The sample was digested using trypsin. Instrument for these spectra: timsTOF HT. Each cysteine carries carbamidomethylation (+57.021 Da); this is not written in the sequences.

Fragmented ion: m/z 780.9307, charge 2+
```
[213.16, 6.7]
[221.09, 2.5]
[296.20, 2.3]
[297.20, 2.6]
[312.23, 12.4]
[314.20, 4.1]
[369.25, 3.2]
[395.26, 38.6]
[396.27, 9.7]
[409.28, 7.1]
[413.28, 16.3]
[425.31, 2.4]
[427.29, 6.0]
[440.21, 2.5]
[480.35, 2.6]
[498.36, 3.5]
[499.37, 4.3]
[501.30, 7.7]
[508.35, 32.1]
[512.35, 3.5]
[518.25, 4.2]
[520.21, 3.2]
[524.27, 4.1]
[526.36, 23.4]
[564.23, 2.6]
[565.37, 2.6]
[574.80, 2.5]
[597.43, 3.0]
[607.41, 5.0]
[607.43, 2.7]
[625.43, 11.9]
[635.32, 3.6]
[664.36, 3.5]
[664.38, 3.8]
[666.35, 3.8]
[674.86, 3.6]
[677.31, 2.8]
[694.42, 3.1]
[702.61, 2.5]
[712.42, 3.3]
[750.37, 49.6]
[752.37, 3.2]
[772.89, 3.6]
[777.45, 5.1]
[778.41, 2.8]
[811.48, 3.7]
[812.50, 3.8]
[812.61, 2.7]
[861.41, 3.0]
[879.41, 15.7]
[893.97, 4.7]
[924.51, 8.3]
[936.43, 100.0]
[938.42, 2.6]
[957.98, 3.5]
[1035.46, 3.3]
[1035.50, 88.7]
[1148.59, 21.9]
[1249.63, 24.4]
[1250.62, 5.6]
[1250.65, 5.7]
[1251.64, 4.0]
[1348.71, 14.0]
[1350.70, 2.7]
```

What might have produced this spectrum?
LVVTIVGEPEETFK
Confidence in the match: 0.99
Other possibilities: none in contention

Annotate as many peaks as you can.
y(4) 524.27 | y(6) 750.37 | y(7) 879.41 | y(7) 2+ 440.21 | y(8) 936.43 | y(9) 1035.50 | y(9) 2+ 518.25 | y(10) 1148.59 | y(10) 2+ 574.80 | y(11) 1249.63 | y(12) 1348.71 | y(12) 2+ 674.86 | b(2) 213.16 | b(3) 312.23 | b(4) 413.28 | b(5) 526.36 | b(6) 625.43 | b(8) 811.48 | y(5)-H2O 635.32 | y(7)-H2O 861.41 | y(12)-NH3 2+ 666.35 | b(4)-H2O 395.26 | b(5)-H2O 508.35 | b(6)-H2O 607.41 | a(5) 498.36 | a(6) 597.43

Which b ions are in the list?
b2, b3, b4, b5, b6 and b8.

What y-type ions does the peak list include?
y4, y6, y7, y8, y9, y10, y11 and y12.

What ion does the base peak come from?
The signal at m/z 936.43 corresponds to y(8), namely the last 8 residues (GEPEETFK), charge 1+.